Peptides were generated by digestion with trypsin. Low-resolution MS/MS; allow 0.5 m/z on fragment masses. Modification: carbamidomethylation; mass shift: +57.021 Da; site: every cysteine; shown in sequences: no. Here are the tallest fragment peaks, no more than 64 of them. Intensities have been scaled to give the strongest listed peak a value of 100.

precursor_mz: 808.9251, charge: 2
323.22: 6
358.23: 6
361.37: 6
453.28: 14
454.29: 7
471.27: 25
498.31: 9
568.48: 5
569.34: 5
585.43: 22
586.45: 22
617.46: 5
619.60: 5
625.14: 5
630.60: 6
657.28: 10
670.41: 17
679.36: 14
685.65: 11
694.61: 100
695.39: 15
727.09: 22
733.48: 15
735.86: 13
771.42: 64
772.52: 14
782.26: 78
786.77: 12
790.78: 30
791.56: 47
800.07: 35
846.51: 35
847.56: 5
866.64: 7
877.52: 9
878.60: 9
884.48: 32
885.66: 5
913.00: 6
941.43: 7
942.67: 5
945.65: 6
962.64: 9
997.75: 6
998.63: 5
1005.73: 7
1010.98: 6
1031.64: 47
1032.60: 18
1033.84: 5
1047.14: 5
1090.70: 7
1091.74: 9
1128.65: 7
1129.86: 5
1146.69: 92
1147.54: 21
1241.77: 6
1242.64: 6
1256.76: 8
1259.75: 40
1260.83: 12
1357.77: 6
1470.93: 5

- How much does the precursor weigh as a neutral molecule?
  (m/z − 1.00728) × 2 = 1615.836 Da.

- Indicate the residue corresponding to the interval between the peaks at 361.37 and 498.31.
  For a gap of 136.94, the match is histidine (H), with residue mass 137.06.

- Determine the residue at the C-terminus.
  K = lysine.

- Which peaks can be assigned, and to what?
  358.23: b_3
361.37: y_3
453.28: b_4-H2O
471.27: b_4
498.31: y_4
569.34: b_5-NH3
585.43: y_5
586.45: b_5
630.60: y_10++
679.36: b_11++
685.65: y_11-H2O++
694.61: y_11++
733.48: b_6
735.86: b_12++
771.42: y_6
772.52: y_6 M+1
800.07: prec-H2O++
846.51: b_7
847.56: b_7 M+1
866.64: y_7-H2O
884.48: y_7
885.66: y_7 M+1
1031.64: y_8
1032.60: b_8
1128.65: y_9-H2O
1146.69: y_9
1147.54: y_9 M+1
1241.77: y_10-H2O
1256.76: b_10
1259.75: y_10
1260.83: y_10 M+1
1357.77: b_11
1470.93: b_12

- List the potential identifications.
  NDKIDFIWSHTLK (0.99)

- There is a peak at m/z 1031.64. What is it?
  m/z 1031.64 is due to y_8, that is, the last 8 residues (FIWSHTLK), charge 1+.

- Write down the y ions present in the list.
  y3, y4, y5, y6, y7, y8, y9, y10 and y11.

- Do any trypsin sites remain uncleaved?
  Cleavage was missed after K3, for a total of 1.